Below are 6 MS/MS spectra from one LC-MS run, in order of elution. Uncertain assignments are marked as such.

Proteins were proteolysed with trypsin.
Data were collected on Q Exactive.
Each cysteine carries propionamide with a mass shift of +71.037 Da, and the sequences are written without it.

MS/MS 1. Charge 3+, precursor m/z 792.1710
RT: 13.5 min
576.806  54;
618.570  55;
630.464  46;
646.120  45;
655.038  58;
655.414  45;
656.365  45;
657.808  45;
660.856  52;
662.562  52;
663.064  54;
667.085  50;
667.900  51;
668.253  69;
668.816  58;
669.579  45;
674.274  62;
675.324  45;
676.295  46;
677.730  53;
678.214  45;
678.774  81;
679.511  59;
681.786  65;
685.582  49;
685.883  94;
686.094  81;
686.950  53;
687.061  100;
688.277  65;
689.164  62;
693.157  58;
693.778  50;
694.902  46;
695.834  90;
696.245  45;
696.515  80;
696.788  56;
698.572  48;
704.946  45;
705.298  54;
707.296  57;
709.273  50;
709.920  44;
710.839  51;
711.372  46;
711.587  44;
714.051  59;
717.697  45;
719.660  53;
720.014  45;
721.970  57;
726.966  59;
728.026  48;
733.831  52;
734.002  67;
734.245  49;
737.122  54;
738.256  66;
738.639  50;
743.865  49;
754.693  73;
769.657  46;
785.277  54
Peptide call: not identified

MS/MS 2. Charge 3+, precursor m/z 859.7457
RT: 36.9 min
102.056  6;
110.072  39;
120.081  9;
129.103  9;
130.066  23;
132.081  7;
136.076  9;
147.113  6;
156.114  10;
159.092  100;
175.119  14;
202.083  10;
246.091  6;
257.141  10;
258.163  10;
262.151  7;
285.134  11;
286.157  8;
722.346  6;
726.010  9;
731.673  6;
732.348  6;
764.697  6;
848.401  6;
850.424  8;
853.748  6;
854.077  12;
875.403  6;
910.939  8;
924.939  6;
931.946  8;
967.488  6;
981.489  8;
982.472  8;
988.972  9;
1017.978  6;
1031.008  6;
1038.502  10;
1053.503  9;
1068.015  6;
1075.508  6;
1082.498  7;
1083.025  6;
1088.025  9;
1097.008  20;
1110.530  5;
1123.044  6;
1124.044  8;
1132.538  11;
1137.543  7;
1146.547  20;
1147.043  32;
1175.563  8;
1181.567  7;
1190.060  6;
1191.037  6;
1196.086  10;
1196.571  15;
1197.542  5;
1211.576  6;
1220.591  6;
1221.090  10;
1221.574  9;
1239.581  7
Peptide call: not identified

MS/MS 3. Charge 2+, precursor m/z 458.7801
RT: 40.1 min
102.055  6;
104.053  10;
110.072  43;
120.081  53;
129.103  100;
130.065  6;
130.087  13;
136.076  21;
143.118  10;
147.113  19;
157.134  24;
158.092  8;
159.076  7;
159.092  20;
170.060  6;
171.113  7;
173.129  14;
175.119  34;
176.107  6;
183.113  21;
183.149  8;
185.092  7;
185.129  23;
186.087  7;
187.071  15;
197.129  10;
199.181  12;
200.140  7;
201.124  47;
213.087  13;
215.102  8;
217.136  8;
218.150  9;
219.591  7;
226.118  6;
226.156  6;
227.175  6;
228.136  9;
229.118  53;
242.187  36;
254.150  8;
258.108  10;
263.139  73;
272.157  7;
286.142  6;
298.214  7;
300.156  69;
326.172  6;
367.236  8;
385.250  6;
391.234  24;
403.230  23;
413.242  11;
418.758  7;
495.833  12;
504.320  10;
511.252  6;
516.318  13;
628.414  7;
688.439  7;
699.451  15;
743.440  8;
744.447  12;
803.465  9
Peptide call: LLADIFPK
Certainty: low, 40%
Alternative assignments: LIADIFPK [low, 40%]; anything else [very low, 20%]
These differ only by I and L, which have the same mass.
Interpreted peaks under the best match: {"immonium F": 120.08, "y1-H2O": 129.10, "y1-NH3": 130.09, "y1": 147.11, "a2": 199.18, "y2-H2O": 226.16, "b2": 227.18, "b3": 298.21, "y3": 391.23, "b4": 413.24, "y4": 504.32, "y7": 803.47}

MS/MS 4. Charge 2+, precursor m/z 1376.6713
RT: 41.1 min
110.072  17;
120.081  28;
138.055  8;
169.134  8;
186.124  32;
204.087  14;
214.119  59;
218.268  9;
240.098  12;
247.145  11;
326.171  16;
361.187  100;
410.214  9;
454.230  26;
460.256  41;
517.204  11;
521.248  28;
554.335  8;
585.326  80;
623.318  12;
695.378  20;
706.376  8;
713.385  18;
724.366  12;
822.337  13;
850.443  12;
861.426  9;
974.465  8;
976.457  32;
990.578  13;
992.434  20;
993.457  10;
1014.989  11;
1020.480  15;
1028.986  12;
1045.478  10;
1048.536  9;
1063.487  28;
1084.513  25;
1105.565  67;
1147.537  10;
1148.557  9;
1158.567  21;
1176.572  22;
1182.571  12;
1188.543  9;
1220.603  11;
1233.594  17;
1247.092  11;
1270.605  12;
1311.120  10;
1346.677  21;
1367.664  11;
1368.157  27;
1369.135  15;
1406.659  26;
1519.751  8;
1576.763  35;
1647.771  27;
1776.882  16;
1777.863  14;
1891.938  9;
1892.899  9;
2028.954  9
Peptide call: no confident match

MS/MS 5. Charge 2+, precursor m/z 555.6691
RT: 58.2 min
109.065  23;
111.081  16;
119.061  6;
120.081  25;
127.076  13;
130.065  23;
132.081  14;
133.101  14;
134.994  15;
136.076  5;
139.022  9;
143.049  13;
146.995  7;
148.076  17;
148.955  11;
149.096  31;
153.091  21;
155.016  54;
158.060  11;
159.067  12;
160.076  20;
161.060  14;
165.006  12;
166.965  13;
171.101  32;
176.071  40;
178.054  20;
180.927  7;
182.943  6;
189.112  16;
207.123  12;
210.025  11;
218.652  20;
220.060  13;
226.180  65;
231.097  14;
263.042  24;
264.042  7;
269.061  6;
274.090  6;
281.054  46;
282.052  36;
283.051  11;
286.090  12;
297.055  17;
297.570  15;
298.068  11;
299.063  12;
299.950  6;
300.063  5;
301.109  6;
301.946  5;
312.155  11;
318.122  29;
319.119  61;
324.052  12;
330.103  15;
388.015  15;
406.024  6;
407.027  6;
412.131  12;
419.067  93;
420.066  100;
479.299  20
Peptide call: no confident match

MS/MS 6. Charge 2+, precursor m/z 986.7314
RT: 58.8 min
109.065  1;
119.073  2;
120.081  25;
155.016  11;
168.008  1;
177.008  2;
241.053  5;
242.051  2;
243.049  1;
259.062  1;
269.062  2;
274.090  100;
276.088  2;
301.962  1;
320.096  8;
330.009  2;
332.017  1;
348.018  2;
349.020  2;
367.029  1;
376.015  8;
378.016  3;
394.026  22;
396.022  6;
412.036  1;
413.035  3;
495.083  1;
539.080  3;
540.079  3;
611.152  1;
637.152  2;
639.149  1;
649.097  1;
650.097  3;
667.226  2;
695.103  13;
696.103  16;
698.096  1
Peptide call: no peptide assigned